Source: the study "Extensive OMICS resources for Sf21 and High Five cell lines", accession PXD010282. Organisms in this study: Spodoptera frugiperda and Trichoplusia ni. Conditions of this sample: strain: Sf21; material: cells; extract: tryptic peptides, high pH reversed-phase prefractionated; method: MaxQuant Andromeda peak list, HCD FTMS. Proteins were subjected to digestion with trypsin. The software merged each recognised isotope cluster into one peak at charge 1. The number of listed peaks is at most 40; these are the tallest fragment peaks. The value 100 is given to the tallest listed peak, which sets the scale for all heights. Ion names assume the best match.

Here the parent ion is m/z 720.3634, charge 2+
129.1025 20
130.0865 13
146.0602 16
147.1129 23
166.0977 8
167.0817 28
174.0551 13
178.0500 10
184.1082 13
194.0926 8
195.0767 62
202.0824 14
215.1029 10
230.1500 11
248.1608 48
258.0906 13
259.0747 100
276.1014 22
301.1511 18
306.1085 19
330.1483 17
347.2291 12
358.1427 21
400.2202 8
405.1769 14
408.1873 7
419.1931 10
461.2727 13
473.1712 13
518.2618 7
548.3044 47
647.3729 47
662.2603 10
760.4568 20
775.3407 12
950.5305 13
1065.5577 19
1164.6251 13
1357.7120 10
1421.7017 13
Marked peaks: 147.1129 = y1 +K, 248.1608 = y2 +T, 347.2291 = y3 +V, 461.2727 = y4 +N, 548.3044 = y5 +S, 647.3729 = y6 +V, 760.4568 = y7 +I, 950.5305 = y8 +W(kyn), 1065.5577 = y9 +D, 1164.6251 = y10 +V, 276.1014 = b2 +QM(ox), 129.1025 = y1-H2O, 130.0865 = y1-NH3, 230.1500 = y2-H2O, 258.0906 = b2-H2O, 259.0747 = b2-NH3, 358.1427 = b3-NH3, 473.1712 = b4-NH3, 662.2603 = b5-H2O, 775.3407 = b6-H2O, 202.0824 = int(SN), 215.1029 = int(VD), 301.1511 = int(VSN), 306.1085 = int(DW(kyn)), 400.2202 = int(VSNV), 405.1769 = int(VDW(kyn)), 419.1931 = int(DW(kyn)I), 518.2618 = int(VDW(kyn)I)
First choice: QM(ox)VDW(kyn)IVSNVTK
Match confidence: 0.90
Other candidates: none
Calculated mass: 1438.7126 Da | Error: -0.3 ppm | Explained intensity: 74% | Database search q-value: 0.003 | Precursor neutral mass: 1438.712 Da | Order taken from the database: Q1-M2